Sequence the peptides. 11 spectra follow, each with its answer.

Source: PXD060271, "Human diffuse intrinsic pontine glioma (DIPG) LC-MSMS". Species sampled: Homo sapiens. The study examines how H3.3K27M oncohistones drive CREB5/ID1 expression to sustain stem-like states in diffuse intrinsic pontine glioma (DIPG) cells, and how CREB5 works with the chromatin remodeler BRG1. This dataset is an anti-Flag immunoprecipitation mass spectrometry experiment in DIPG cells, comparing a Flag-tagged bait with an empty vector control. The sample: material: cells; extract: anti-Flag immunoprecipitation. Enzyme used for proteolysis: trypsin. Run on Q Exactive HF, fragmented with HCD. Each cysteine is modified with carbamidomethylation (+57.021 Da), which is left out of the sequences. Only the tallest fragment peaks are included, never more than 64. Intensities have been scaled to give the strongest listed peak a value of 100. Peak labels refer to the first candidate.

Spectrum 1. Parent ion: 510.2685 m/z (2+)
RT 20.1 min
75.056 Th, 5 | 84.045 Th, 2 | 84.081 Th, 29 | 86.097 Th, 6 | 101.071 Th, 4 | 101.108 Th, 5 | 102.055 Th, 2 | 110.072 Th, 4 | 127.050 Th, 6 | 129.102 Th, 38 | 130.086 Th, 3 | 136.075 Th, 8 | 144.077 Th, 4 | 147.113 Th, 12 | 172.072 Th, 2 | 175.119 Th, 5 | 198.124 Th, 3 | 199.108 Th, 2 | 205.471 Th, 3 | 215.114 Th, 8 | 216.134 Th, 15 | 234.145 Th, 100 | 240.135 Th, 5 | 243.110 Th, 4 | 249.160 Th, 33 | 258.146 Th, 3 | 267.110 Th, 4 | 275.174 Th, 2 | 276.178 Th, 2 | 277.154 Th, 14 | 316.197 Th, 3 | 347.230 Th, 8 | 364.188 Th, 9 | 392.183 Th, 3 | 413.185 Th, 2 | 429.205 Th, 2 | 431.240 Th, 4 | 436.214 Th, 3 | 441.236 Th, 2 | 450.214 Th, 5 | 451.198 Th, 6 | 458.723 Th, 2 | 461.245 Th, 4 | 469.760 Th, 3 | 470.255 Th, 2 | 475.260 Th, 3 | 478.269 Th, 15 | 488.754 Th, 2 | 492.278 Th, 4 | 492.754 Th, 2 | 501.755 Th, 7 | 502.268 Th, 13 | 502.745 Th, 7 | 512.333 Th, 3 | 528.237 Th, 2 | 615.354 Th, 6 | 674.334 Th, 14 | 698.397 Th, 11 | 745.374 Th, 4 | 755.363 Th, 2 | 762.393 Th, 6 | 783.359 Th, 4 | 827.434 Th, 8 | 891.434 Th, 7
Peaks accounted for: 84.045 (immonium E-H2O), 84.081 (immonium K-NH3), 86.097 (immonium L/I), 101.071 (immonium Q), 101.108 (a1), 102.055 (immonium E), 175.119 (y1), 240.135 (b2-H2O), 258.146 (b2), 431.240 (y3), 478.269 (prec-CH4SO²⁺), 501.755 (prec-NH3²⁺), 502.268 (y4), 615.354 (y5), 698.397 (y6-CH4SO), 745.374 (y6-NH3), 762.393 (y6), 827.434 (y7-CH4SO), 891.434 (y7)
Peptide candidates:
1. KEM(ox)IAQQR [probable, 90%]
PTMs: oxidation on M3
Error: -0.5 ppm
Intensity explained: 28%
Backbone bonds with an ion: 6 of 7
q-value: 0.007

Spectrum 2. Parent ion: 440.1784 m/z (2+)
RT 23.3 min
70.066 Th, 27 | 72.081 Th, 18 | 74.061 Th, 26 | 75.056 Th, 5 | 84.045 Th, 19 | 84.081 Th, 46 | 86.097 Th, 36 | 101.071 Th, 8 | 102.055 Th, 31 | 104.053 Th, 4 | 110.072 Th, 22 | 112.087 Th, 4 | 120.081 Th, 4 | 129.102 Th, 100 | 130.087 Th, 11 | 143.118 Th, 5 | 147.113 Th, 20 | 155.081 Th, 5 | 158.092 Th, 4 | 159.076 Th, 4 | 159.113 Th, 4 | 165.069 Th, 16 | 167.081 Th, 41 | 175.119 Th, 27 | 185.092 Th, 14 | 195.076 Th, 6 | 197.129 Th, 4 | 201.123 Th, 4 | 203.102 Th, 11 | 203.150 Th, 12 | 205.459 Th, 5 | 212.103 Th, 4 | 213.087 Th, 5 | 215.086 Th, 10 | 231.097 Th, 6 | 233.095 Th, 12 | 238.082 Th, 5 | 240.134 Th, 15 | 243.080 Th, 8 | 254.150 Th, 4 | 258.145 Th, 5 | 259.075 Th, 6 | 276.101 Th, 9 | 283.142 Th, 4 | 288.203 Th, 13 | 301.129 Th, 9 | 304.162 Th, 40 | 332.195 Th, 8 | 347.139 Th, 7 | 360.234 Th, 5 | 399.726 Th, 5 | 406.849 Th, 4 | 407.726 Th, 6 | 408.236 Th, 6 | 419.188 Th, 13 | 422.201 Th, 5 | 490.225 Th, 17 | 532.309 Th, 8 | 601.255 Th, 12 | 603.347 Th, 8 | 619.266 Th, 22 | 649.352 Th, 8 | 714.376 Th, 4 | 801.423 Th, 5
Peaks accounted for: 84.045 (immonium E-H2O), 102.055 (a1), 104.053 (immonium M), 112.087 (immonium R-NH3), 158.092 (y1-NH3), 175.119 (y1), 233.095 (a2), 243.080 (b2-H2O), 301.129 (y5-H2O²⁺), 304.162 (y2), 419.188 (y3), 490.225 (y4), 601.255 (y5-H2O), 619.266 (y5)
Peptide candidates:
1. EMEADER [secure, 99%]
PTMs: none
Error: -2.0 ppm
Intensity explained: 26%
Backbone bonds with an ion: 5 of 6
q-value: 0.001

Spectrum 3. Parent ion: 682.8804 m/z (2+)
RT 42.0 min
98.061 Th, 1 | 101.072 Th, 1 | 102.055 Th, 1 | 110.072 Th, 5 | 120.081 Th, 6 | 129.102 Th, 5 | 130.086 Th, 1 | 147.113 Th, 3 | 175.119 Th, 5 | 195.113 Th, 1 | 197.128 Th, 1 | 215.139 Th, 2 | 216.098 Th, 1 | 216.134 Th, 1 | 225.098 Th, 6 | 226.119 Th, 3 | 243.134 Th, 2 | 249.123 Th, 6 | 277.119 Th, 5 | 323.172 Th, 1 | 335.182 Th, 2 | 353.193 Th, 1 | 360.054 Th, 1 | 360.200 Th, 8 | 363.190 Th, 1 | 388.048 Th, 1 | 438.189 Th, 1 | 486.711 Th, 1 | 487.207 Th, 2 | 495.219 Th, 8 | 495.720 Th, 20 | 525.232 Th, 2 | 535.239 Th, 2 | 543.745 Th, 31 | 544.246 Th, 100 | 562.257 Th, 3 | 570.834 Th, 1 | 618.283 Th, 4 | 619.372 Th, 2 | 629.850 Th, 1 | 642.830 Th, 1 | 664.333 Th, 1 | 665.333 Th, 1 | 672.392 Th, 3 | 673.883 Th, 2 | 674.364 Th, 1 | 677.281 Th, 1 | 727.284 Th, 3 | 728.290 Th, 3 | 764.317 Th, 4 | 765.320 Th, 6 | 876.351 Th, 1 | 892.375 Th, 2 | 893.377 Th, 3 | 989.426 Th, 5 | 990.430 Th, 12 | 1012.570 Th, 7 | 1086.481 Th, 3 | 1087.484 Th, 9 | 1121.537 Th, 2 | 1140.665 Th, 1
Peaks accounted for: 102.055 (immonium E), 110.072 (immonium H), 129.102 (y1-H2O), 130.086 (y1-NH3), 147.113 (y1), 225.098 (b2), 335.182 (b3-H2O), 353.193 (b3), 363.190 (y3), 570.834 (y11²⁺), 672.392 (y6), 673.883 (prec-H2O²⁺), 674.364 (prec-NH3²⁺), 1012.570 (y10), 1140.665 (y11)
Peptide candidates:
1. HSKPGSVPLVSEK [probable, 90%]
PTMs: none
Error: +0.2 ppm
Intensity explained: 13%
Backbone bonds with an ion: 5 of 12
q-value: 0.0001

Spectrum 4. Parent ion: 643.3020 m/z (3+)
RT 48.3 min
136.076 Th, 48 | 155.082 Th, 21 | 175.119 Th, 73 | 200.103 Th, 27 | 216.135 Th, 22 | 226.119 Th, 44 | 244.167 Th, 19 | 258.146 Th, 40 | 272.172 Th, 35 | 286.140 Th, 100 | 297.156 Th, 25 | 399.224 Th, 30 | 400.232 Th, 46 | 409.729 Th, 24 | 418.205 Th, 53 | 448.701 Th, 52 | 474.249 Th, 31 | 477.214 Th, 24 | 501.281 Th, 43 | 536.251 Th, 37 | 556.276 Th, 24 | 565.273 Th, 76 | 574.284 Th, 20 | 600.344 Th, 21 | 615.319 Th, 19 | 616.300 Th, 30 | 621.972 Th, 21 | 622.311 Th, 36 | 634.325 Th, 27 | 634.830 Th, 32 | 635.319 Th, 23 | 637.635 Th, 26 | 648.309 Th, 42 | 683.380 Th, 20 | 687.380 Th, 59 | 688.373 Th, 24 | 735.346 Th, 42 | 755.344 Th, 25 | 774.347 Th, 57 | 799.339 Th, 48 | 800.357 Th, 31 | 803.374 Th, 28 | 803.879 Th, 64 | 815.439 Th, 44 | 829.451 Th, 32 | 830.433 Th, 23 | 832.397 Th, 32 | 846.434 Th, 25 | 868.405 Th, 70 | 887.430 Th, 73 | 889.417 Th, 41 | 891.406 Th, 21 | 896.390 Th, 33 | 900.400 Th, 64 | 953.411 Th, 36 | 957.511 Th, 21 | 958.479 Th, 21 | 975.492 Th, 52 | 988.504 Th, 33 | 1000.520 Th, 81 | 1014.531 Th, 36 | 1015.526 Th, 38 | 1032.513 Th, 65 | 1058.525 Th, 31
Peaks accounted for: 136.076 (immonium Y), 175.119 (y1), 216.135 (b2), 418.205 (y4), 448.701 (y8²⁺), 477.214 (y9²⁺), 556.276 (b10-H2O²⁺), 565.273 (y5), 621.972 (prec-CH4SO³⁺), 622.311 (prec-CH4SO³⁺ 13C), 637.635 (prec-NH3³⁺), 648.309 (y6-CH4SO), 683.380 (b6), 735.346 (y7-CH4SO), 799.339 (y7), 803.879 (b15-H2O²⁺), 832.397 (y8-CH4SO), 846.434 (b7), 868.405 (b16-H2O²⁺), 889.417 (y9-CH4SO), 891.406 (y16-H2O²⁺), 896.390 (y8), 900.400 (y16²⁺), 953.411 (y9), 958.479 (b8-NH3), 975.492 (b8), 1032.513 (b9)
Peptide candidates:
1. KSDRPVYEGPSM(ox)FGGER [secure, 99%]
PTMs: oxidation on M12
Error: -2.7 ppm
Intensity explained: 46%
Backbone bonds with an ion: 10 of 16
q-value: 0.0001

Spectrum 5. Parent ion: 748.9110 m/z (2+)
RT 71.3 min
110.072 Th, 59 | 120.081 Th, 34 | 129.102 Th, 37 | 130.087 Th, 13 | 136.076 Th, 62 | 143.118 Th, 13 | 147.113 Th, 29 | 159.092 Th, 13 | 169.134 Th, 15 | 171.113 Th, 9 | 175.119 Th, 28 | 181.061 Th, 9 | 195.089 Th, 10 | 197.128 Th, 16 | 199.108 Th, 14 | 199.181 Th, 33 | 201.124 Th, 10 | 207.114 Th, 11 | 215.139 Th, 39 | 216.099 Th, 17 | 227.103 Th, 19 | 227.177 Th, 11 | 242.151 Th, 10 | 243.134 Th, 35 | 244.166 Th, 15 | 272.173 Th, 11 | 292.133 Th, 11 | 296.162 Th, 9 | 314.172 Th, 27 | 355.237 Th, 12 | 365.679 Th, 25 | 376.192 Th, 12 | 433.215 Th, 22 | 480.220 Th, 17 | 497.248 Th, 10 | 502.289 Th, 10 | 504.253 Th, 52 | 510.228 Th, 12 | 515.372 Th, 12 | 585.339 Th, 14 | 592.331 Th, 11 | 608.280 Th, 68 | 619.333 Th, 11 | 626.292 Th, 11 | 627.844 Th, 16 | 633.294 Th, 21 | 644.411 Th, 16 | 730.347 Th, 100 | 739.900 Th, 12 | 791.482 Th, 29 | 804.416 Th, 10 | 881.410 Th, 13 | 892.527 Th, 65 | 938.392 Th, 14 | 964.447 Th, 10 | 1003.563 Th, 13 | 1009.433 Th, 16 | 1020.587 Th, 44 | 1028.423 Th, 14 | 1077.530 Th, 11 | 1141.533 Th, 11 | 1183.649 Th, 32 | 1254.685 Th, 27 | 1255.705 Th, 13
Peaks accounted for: 120.081 (immonium F), 129.102 (y1-H2O), 130.087 (y1-NH3), 136.076 (immonium Y), 147.113 (y1), 215.139 (a2), 243.134 (b2), 296.162 (b3-H2O), 314.172 (b3), 502.289 (y8-NH3²⁺), 515.372 (y4), 592.331 (y9²⁺), 619.333 (y10-NH3²⁺), 627.844 (y10²⁺), 644.411 (y5), 739.900 (prec-H2O²⁺), 791.482 (y6), 892.527 (y7), 964.447 (b8-H2O), 1003.563 (y8-NH3), 1020.587 (y8), 1183.649 (y9), 1254.685 (y10)
Peptide candidates:
1. ELAYQTFEVLRK [secure, 99%]
PTMs: none
Error: +2.6 ppm
Intensity explained: 42%
Backbone bonds with an ion: 8 of 11
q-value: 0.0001

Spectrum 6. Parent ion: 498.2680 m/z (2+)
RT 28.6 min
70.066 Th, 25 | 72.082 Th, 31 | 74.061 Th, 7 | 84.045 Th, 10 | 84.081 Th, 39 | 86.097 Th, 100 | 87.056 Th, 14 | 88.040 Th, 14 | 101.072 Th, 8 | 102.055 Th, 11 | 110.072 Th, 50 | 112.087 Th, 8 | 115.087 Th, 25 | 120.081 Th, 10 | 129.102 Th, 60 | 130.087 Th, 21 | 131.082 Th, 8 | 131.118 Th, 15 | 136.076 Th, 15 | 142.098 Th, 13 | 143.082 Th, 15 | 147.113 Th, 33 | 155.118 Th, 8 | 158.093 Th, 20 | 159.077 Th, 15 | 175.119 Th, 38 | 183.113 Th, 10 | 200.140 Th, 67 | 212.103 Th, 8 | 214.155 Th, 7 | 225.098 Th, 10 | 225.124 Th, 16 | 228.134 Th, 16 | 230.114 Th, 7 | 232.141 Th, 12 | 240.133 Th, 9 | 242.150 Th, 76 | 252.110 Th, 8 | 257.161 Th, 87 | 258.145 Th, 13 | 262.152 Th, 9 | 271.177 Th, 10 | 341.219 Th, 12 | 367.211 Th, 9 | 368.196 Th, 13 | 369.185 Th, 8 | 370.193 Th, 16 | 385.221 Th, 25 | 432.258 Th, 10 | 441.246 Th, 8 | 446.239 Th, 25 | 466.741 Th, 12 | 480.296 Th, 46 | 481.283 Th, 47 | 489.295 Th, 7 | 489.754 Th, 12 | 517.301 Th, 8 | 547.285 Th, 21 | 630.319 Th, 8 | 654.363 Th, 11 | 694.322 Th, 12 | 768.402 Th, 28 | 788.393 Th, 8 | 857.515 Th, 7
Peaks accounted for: 84.045 (immonium E-H2O), 84.081 (immonium K-NH3), 86.097 (immonium L/I), 87.056 (a1), 101.072 (immonium Q), 102.055 (immonium E), 110.072 (immonium H), 129.102 (y1-H2O), 130.087 (y1-NH3), 147.113 (y1), 200.140 (a2), 228.134 (b2), 258.145 (y2-H2O), 441.246 (y7²⁺), 489.754 (prec-NH3²⁺), 517.301 (y4), 654.363 (y5), 768.402 (y6)
Peptide candidates:
1. NINHQLEK [secure, 99%]
PTMs: none
Error: +1.9 ppm
Intensity explained: 38%
Backbone bonds with an ion: 5 of 7
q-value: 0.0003

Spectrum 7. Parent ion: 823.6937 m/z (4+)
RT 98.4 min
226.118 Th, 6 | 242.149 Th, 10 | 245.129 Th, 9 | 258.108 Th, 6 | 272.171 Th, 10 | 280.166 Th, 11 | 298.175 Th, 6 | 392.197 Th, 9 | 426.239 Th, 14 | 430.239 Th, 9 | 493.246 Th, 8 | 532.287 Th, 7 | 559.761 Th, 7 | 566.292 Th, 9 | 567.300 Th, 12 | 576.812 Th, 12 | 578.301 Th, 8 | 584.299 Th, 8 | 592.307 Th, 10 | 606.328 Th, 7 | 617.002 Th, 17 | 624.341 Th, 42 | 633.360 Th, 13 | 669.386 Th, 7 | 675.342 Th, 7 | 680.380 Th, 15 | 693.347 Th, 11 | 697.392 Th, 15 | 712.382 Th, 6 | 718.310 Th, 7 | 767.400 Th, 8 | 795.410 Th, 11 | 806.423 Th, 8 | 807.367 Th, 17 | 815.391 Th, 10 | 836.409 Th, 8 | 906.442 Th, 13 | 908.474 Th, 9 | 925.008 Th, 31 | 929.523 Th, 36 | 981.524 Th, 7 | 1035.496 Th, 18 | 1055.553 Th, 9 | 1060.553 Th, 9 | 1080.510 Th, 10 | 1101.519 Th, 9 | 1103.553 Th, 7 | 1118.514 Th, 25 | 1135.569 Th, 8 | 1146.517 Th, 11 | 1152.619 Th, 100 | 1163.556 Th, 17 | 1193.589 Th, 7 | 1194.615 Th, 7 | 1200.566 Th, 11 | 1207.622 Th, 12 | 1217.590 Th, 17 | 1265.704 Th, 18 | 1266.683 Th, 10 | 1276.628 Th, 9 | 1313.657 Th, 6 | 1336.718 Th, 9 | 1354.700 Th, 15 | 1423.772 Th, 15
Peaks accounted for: 242.149 (int. LQ), 245.129 (int. PF), 258.108 (int. EQ), 272.171 (y2), 280.166 (int. LPS-H2O), 298.175 (int. LPS), 430.239 (y4), 567.300 (y5), 576.812 (y10²⁺), 617.002 (y17³⁺), 624.341 (y11-H2O²⁺), 633.360 (y11²⁺), 680.380 (y6), 712.382 (y13²⁺), 767.400 (y14-H2O²⁺), 795.410 (y7), 925.008 (y17²⁺), 1055.553 (y9), 1118.514 (b10), 1135.569 (y10-NH3), 1152.619 (y10), 1200.566 (b11-NH3), 1217.590 (b11), 1265.704 (y11), 1313.657 (b12-NH3), 1336.718 (y12), 1423.772 (y13)
Peptide candidates:
1. AIEQFQTENGVLLPSLQSALPFLDLHGTPR [probable, 90%]
PTMs: none
Error: +4.8 ppm
Intensity explained: 53%
Backbone bonds with an ion: 13 of 29
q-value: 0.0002

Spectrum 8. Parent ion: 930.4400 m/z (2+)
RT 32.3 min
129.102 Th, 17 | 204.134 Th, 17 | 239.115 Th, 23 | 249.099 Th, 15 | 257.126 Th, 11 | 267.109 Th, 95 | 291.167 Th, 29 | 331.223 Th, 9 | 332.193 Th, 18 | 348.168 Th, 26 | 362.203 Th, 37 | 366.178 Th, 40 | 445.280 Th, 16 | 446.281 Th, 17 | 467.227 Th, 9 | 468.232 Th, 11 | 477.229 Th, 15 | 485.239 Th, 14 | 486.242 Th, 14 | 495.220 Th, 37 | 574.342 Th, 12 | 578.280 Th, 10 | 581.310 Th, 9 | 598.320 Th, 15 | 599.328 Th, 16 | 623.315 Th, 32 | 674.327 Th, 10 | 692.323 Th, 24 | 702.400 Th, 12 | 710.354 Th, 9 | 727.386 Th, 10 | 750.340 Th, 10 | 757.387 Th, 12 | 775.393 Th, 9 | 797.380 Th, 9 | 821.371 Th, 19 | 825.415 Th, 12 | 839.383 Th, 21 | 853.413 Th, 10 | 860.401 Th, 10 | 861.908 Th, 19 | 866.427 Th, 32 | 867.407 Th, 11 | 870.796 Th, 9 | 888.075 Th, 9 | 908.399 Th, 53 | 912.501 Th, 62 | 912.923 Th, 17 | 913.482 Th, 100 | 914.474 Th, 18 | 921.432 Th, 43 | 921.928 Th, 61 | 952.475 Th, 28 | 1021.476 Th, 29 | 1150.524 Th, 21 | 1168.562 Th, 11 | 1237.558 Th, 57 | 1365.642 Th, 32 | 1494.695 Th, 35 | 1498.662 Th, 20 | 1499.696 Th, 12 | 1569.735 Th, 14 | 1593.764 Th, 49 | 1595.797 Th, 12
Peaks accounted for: 129.102 (y1-H2O), 204.134 (y2), 239.115 (a2), 249.099 (b2-H2O), 267.109 (b2), 291.167 (y3), 348.168 (b3-H2O), 362.203 (y4), 366.178 (b3), 467.227 (a4), 468.232 (b8-NH3²⁺), 477.229 (y5), 495.220 (b4), 578.280 (y6), 623.315 (b5), 674.327 (y13-H2O²⁺), 692.323 (y7), 710.354 (b6), 797.380 (y15²⁺), 821.371 (y8), 839.383 (b7), 861.908 (y16²⁺), 908.399 (y9), 921.432 (prec-H2O²⁺), 921.928 (prec-NH3²⁺), 952.475 (b8), 1021.476 (y10), 1150.524 (y11), 1168.562 (b10), 1237.558 (y12), 1365.642 (y13), 1494.695 (y14), 1498.662 (b13), 1593.764 (y15)
Peptide candidates:
1. HEVEKSEISENTDASGK [secure, 99%]
PTMs: none
Error: +5.9 ppm
Intensity explained: 64%
Backbone bonds with an ion: 15 of 16
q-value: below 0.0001

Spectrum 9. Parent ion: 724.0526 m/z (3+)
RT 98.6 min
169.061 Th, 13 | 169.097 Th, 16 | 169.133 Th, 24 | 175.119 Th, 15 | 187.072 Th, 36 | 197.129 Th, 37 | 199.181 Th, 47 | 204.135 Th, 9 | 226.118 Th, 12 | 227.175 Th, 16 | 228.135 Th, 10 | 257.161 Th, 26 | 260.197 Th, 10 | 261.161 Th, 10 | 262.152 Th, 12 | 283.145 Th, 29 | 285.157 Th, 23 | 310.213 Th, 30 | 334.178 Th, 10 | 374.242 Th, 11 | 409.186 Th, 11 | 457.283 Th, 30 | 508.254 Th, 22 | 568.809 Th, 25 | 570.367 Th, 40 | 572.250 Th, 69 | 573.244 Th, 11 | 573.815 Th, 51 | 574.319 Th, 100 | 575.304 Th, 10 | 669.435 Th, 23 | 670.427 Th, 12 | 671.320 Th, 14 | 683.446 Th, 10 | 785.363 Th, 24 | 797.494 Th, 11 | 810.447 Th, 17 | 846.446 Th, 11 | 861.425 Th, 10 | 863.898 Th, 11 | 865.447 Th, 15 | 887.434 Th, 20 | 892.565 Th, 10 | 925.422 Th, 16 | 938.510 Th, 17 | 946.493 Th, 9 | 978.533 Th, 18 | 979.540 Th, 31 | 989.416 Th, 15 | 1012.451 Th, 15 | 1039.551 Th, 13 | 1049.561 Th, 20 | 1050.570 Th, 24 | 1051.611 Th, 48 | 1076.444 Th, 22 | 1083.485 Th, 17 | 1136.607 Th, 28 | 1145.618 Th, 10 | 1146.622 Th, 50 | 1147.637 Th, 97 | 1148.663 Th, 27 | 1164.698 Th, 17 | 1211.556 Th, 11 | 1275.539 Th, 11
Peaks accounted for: 175.119 (y1), 199.181 (a2), 227.175 (b2), 262.152 (y2), 409.186 (y3), 508.254 (y4-CH4SO), 572.250 (y4), 671.320 (y5), 683.446 (b6), 785.363 (y6), 925.422 (y8-CH4SO), 989.416 (y8), 1012.451 (y9-CH4SO), 1076.444 (y9), 1083.485 (y10-CH4SO), 1164.698 (b11-NH3), 1275.539 (y11)
Peptide candidates:
1. LLPVIFLVQASGM(ox)NVYM(ox)SR [secure, 99%]
PTMs: oxidation on M13 and oxidation on M17
Error: +1.5 ppm
Intensity explained: 24%
Backbone bonds with an ion: 11 of 18
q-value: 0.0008

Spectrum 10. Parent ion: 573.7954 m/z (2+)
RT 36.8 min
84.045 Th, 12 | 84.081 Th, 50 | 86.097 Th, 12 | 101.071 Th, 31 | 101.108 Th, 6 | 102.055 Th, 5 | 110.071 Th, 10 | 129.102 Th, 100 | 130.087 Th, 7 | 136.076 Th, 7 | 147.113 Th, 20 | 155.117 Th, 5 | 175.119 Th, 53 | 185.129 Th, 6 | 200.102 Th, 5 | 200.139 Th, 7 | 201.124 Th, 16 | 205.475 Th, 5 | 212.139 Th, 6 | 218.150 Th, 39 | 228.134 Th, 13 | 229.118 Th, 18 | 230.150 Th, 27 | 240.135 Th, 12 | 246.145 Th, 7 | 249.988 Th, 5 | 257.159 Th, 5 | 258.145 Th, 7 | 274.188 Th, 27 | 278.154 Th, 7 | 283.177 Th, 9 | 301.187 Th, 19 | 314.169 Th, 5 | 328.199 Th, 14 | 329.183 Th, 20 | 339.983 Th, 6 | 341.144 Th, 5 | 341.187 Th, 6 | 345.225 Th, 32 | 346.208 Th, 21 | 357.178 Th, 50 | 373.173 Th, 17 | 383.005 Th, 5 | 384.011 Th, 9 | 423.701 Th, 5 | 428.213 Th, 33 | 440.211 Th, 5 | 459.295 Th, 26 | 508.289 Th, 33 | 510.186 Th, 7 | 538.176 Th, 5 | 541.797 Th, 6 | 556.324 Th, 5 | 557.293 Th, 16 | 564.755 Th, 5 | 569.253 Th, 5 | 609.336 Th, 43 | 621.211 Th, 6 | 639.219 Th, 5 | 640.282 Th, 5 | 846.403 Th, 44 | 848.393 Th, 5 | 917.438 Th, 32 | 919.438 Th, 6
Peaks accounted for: 84.045 (immonium E-H2O), 84.081 (immonium K-NH3), 101.071 (immonium Q), 101.108 (immonium K), 102.055 (immonium E), 129.102 (y1-H2O), 130.087 (y1-NH3), 147.113 (y1), 212.139 (b2-H2O), 230.150 (b2), 278.154 (y2), 283.177 (b3-H2O), 301.187 (b3), 423.701 (y7²⁺), 508.289 (b5-H2O), 846.403 (y7), 917.438 (y8)
Peptide candidates:
1. TKAPQDVEMK [probable, 90%]
PTMs: none
Error: +1.0 ppm
Intensity explained: 39%
Backbone bonds with an ion: 4 of 9
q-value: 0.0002

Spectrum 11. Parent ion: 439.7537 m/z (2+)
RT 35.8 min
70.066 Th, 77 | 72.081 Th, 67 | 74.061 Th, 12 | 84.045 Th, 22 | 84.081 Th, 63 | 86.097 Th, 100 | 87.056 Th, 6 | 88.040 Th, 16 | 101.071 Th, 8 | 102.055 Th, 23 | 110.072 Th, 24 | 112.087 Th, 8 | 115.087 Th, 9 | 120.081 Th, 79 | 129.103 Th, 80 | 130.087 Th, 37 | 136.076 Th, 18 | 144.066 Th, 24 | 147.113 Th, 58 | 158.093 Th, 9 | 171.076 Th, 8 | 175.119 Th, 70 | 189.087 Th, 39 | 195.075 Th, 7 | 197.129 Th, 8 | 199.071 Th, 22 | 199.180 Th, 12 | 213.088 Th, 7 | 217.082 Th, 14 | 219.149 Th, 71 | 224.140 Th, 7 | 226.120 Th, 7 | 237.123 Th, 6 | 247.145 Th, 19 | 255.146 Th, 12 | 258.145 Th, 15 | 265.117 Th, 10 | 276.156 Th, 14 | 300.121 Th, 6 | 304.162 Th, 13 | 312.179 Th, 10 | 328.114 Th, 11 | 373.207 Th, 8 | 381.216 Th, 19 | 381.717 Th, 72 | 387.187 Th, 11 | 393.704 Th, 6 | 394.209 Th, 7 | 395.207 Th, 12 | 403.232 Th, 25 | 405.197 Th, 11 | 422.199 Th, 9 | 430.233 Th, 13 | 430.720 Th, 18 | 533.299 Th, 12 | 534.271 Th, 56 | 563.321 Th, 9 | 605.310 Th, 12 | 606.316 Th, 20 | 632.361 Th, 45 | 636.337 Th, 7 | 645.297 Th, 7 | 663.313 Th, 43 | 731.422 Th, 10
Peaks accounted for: 72.081 (immonium V), 84.045 (immonium E-H2O), 84.081 (immonium K-NH3), 102.055 (immonium E), 120.081 (immonium F), 129.103 (y1-H2O), 130.087 (y1-NH3), 147.113 (y1), 219.149 (a2), 247.145 (b2), 258.145 (y2-H2O), 276.156 (y2), 387.187 (y3-H2O), 405.197 (y3), 533.299 (y4), 632.361 (y5), 731.422 (y6)
Peptide candidates:
1. FVVKEEK [secure, 99%]
PTMs: none
Error: +2.2 ppm
Intensity explained: 41%
Backbone bonds with an ion: 6 of 6
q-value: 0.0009